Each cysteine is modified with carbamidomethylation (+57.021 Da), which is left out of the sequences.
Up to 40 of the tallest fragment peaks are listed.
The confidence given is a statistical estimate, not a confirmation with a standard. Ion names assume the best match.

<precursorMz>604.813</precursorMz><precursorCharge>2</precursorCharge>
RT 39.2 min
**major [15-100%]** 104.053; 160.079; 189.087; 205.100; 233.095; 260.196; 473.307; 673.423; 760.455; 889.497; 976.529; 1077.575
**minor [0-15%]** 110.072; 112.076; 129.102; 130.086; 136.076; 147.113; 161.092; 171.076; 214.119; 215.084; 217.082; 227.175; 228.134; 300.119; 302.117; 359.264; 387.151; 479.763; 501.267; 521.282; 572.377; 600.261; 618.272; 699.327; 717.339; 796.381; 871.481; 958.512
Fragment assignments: y1 +K = 147.113, y2 +L = 260.196, y3 +V = 359.264, y4 +N = 473.307, y5 +V = 572.377, y6 +T = 673.423, y7 +S = 760.455, y8 +E = 889.497, y9 +S = 976.529, y10 +T = 1077.575, b2 +MT = 233.095, y1-H2O = 129.102, y1-NH3 = 130.086, y8-H2O = 871.481, y9-H2O = 958.512, y9-H2O²⁺ = 479.763, b2-H2O = 215.084, b3-H2O = 302.117, a2 = 205.100, TS-CO internal = 161.092, TS-H2O internal = 171.076, TS internal = 189.087, VN internal = 214.119, SE internal = 217.082, M immonium = 104.053
Interpretation: MTSESTVNVLK
Chance of being right: 0.99
PTMs: none | Chemical formula: C50H89N13O19S | Explained intensity: 75% | Precursor neutral mass: 1207.611 Da | Peptide ends: one end was not made by the enzyme | Residues the ladder does not order: none

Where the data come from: Taxonomy: Sus scrofa domesticus. Native AMPA receptor complexes were purified from pig cerebellar synaptosomes with a GluA4-selective nanobody and analysed by label-free semi-quantitative proteomics to define core subunit and auxiliary subunit (TARP) composition. Triplicate purifications compared digitonin solubilisation, solubilisation with LMNG, and digitonin solubilisation after immunodepletion of GluA2. Conditions of this sample: material: cerebellar synaptosome AMPA receptor complexes; treatment: GluA4 nanobody (Nb74) pull-down. Protease used: trypsin. Peptides were fragmented with HCD and the spectra were recorded on Q Exactive Plus.